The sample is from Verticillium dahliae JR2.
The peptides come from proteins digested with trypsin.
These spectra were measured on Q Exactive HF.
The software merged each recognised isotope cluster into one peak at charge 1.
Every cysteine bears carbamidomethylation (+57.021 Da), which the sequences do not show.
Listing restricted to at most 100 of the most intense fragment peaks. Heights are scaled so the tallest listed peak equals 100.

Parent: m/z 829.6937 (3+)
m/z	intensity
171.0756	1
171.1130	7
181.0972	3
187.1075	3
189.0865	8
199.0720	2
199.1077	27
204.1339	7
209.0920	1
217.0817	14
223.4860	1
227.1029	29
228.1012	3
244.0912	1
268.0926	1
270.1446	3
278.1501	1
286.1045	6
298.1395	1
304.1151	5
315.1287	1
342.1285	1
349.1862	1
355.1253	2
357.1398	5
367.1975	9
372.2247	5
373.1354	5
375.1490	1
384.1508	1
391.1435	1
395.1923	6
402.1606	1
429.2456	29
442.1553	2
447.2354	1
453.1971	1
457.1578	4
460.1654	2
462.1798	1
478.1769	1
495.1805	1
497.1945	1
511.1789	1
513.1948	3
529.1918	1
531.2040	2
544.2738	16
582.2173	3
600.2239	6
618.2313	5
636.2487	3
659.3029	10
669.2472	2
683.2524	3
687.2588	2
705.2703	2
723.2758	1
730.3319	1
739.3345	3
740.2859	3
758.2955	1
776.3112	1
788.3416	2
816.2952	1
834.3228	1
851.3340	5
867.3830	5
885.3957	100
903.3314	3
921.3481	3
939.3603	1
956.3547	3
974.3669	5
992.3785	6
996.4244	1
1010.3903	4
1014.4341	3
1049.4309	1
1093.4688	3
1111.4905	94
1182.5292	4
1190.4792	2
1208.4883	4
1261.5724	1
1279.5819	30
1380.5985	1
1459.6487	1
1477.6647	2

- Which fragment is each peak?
  885.3957 y9
1111.4905 y11
1279.5819 y13
429.2456 y5
227.1029 internal PE
199.1077 internal PT
544.2738 y6
217.0817 b2
659.3029 y7
367.1975 internal APTP
189.0865 a2
204.1339 y2
171.1130 internal PT-CO
286.1045 b3-H2O
992.3785 b11-H2O
395.1923 internal PAPE
304.1151 b3
373.1354 b4-H2O
618.2313 b7-H2O
372.2247 y4
867.3830 y9-H2O
1182.5292 y12
1010.3903 b11
457.1578 internal PEDN[Deamidated]
1208.4883 b13
739.3345 y15^2
1093.4688 y11-H2O
181.0972 internal PT-H2O
1014.4341 y10
270.1446 internal APT
636.2487 b7
921.3481 b10-H2O
683.2524 internal PEPEDN[Deamidated]
187.1075 y2-NH3
1190.4792 b13-H2O
788.3416 y8
460.1654 b5-H2O
705.2703 b8-H2O
199.0720 b2-H2O
1477.6647 y15
298.1395 internal APE
209.0920 internal PE-H2O
730.3319 y15-H2O^2
391.1435 b4
375.1490 internal SASE
342.1285 internal PED
996.4244 y10-H2O
939.3603 b10
834.3228 b9-H2O
1261.5724 y13-H2O
453.1971 internal PEPE
723.2758 b8
478.1769 b5

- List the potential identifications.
  SESSSSASESAPTPAPEPEDN[Deamidated]GPAGK, 99%

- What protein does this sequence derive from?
  Acetyltransferase component of pyruvate dehydrogenase complex (BJF96_g5500, A0A366Q4P0), residues 141 to 166.

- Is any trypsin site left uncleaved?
  Missed cleavages: none.

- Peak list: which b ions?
  b2, b3, b4, b5, b7, b8, b10, b11 and b13.